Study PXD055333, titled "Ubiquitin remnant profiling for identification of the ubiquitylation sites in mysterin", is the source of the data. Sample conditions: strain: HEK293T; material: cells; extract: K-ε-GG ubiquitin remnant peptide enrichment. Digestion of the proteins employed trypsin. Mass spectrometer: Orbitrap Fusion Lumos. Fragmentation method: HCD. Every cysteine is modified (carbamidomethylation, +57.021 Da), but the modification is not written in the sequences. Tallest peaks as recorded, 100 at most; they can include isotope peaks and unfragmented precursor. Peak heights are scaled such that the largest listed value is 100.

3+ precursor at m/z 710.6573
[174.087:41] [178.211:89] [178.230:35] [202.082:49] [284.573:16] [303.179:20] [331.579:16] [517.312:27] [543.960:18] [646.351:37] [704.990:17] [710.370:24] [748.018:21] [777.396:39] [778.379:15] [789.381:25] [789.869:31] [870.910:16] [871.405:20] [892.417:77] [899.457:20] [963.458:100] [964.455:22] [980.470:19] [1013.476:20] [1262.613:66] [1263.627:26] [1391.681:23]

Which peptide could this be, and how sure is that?
NSSTYWEGK(+114.04)ADMETLQR 0.99

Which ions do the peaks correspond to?
174.09	a2+
202.08	b2+
303.18	y2+
517.31	y4+
646.35	y5+
704.99	p-NH3+++
777.40	y6+
789.38	y12++
870.91	y13++
871.41	y13++ isotope
892.42	y7+
963.46	y8+
964.46	y8+ isotope
1262.61	y10+
1263.63	y10+ isotope
1391.68	y11+